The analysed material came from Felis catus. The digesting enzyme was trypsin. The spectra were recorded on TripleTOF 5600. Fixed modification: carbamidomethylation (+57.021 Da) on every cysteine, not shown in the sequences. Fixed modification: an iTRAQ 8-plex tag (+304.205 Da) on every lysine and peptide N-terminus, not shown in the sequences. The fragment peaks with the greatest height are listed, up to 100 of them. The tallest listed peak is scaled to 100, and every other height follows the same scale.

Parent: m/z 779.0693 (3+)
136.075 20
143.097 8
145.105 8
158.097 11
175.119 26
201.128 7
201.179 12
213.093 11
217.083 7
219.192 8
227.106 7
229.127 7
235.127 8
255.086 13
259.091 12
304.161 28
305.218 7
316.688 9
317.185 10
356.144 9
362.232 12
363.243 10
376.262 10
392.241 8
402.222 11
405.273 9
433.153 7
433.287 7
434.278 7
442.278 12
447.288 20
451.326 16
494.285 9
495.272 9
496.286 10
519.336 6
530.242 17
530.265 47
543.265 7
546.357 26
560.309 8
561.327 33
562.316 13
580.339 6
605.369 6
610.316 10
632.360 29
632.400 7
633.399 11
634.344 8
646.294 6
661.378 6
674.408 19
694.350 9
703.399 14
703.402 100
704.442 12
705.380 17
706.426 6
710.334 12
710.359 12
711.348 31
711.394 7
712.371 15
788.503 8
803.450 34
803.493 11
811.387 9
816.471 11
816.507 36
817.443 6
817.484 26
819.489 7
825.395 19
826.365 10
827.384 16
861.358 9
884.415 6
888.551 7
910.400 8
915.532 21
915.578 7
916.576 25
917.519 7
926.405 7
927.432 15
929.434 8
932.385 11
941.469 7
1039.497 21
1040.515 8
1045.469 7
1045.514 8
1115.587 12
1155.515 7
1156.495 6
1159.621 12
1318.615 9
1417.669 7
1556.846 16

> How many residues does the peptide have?
The peptide has 19 residues.

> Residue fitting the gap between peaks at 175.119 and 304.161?
Peak-to-peak difference 129.042; matches glutamate (E), residue mass 129.043.

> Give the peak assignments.
175.119 [y1], 304.161 [y2], 530.265 [y4], 861.358 [y7], 932.385 [y8], 1045.469 [y9], 710.334 [y13++], 447.288 [b2], 546.357 [b3], 674.408 [b4], 803.450 [b5], 1159.621 [b9-H2O]

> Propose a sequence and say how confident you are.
{"AAVQELSSSILASEDPEER": "99%"}

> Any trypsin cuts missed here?
Missed cleavages: none.

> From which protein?
Presenilin (PSEN1, A0ABI7ZHA7), residues 355 to 373.